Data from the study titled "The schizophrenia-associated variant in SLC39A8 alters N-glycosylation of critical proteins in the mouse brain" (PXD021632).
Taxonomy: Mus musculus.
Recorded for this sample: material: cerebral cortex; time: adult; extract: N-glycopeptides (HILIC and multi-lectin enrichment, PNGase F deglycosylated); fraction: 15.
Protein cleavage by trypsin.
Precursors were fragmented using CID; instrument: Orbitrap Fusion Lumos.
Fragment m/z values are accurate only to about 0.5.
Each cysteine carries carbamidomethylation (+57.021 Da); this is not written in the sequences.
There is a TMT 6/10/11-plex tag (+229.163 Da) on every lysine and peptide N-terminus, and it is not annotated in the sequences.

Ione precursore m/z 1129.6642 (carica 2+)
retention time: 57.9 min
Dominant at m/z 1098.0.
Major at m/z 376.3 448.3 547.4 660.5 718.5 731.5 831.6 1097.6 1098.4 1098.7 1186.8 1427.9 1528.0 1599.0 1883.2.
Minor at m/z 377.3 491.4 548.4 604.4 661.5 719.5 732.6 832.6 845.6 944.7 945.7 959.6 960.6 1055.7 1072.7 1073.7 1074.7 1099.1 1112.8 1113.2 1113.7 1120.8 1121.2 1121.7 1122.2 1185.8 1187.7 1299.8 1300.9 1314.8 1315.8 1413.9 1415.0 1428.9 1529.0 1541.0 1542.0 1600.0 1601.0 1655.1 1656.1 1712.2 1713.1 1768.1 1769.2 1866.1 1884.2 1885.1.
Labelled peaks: 376.3: y1 | 448.3: b2 | 491.4: y2 | 547.4: b3 | 548.4: b3 iso1 | 604.4: y3 | 660.5: b4 | 661.5: b4 iso1 | 718.5: y4 | 719.5: y4 iso1 | 731.5: b5 | 732.6: b5 iso1 | 831.6: y5 | 832.6: y5 iso1 | 845.6: b6 | 944.7: y6 | 945.7: y6 iso1 | 959.6: b7 | 960.6: b7 iso1 | 1072.7: y7 | 1073.7: b8 | 1074.7: b8 iso1 | 1120.8: parent-H2O 2+ | 1185.8: y8 | 1186.8: b9 | 1187.7: b9 iso1 | 1299.8: y9 | 1300.9: y9 iso1 | 1314.8: b10 | 1315.8: b10 iso1 | 1413.9: y10 | 1415.0: y10 iso1 | 1427.9: b11 | 1428.9: b11 iso1 | 1528.0: y11 | 1529.0: y11 iso1 | 1541.0: b12 | 1542.0: b12 iso1 | 1599.0: y12 | 1600.0: y12 iso1 | 1655.1: b13 | 1656.1: b13 iso1 | 1712.2: y13 | 1713.1: y13 iso1 | 1768.1: b14 | 1769.2: b14 iso1 | 1866.1: b15-NH3 | 1883.2: b15 | 1884.2: b15 iso1
First choice: FAVLANNNLQILNIN[+0.9840]K [99%]
Modifications: deamidation on N15 | Molecular formula: C97[13C]8H174N24[15N]2O28 | Calculated mass: 2257.3200 Da | Share of listed intensity explained: 65% | Organism: Mus musculus